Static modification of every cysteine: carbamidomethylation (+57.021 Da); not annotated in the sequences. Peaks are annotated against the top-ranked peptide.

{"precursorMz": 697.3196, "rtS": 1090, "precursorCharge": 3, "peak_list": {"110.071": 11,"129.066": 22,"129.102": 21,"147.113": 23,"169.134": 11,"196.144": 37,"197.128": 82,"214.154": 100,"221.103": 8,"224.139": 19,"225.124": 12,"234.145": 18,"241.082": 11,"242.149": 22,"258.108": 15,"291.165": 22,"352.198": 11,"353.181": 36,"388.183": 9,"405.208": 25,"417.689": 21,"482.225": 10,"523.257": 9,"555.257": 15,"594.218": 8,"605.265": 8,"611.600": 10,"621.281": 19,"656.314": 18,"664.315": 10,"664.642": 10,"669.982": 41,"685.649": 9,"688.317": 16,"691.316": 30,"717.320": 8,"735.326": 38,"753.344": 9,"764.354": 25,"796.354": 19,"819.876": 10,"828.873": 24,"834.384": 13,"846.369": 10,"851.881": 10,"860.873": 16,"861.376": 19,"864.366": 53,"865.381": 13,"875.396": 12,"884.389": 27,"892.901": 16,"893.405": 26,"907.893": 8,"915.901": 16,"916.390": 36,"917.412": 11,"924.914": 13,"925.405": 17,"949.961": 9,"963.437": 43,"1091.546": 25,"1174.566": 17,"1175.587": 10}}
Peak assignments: y1 at 147.113 | y2 at 234.145 | y3 at 291.165 | y4 at 405.208 | y6 at 621.281 | y7 at 735.326 | y8 at 864.366 | y9 at 963.437 | y9^2+ at 482.225 | y12^2+ at 688.317 | y14^2+ at 796.354 | y15^2+ at 860.873 | y16^2+ at 924.914 | b2 at 242.149 | y1-18 at 129.102 | y4-17 at 388.183 | y7-18 at 717.320 | y11-64 at 1174.566 | y12-64^2+ at 656.314 | y14-64^2+ at 764.354 | y15-64^2+ at 828.873 | y16-64^2+ at 892.901 | y16-18^2+ at 915.901 | y16-17^2+ at 916.390 | b2-18 at 224.139 | b2-17 at 225.124 | b3-18 at 352.198 | b3-17 at 353.181 | b7-18^2+ at 417.689 | b9-18^2+ at 555.257 | a2 at 214.154 | precursor-18^3+ at 691.316 | int QE at 258.108 | immonium H at 110.071 | y15^2+ 13C at 861.376 | y16-64^2+ 13C at 893.405
Hits:
1) QIQESEHM(+15.99)KVENSENGSK, probability 99%
Mods: oxidation on M8 | Elemental formula: C83H136N26O35S | Monoisotopic mass: 2088.9382 Da | Precursor mass error: -0.6 ppm | Share of listed intensity explained: 65% | Precursor neutral mass: 2088.937 Da | Residues whose order the peaks leave open: Q1-I2, S5-E6, H7-K9, S13-E14

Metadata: The sample was taken from Homo sapiens. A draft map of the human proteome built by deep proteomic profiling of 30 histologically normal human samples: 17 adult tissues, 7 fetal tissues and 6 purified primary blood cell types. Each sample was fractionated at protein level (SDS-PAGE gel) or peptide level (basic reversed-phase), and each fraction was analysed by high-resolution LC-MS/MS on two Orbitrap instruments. Sample details: clinical group: histologically normal; time: adult; material: platelets; extract: SDS-PAGE gel protein fractionation; method: gel fractionation, LTQ Orbitrap Elite; fraction: 13. Digested with trypsin. These are HCD spectra.